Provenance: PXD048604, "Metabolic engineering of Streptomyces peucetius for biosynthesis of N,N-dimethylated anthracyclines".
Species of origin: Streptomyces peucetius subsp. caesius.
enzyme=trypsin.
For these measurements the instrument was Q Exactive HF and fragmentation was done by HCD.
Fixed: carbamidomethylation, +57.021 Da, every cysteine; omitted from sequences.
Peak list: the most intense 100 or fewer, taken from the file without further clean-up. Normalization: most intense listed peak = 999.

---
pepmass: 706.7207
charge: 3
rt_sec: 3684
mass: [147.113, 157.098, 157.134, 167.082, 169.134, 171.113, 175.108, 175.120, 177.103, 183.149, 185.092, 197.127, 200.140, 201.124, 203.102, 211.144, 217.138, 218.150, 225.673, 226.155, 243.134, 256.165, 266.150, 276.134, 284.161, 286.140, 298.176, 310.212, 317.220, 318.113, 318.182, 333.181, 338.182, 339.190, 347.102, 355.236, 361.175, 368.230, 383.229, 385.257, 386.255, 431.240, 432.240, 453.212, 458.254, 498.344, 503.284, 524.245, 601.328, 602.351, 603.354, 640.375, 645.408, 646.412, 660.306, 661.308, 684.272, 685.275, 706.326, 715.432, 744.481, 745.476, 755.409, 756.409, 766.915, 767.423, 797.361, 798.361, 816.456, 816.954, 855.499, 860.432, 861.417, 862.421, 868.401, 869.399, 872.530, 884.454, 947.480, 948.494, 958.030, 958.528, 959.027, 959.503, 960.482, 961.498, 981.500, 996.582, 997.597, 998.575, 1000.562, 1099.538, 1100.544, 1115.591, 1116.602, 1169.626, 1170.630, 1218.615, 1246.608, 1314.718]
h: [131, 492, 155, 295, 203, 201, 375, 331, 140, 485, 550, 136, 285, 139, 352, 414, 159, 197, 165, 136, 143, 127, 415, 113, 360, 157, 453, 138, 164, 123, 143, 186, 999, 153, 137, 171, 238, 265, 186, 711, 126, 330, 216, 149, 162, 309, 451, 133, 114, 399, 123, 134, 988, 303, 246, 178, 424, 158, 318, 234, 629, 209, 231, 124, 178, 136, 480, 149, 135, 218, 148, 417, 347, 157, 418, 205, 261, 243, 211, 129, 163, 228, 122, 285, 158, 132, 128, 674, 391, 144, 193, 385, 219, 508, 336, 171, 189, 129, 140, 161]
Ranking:
- LRELQDETGGFQVFIPLR - firm
Chemical formula: C96H152N26O28 | Share of listed intensity explained: 21% | Protein's organism: Streptomyces peucetius | Order not shown by the fragments: L1-Q5, T8-G10, P16-L17
Interpreted peaks:
  175.120 y1
  368.230 y3-NH3
  385.257 y3
  498.344 y4
  640.375 b5
  645.408 y5
  646.412 y5 isotope
  744.481 y6
  755.409 b6
  756.409 b6 isotope
  855.499 y7-NH3
  872.530 y7
  884.454 b7
  1099.538 b10
  1100.544 b10 isotope
  1218.615 a11
  1246.608 b11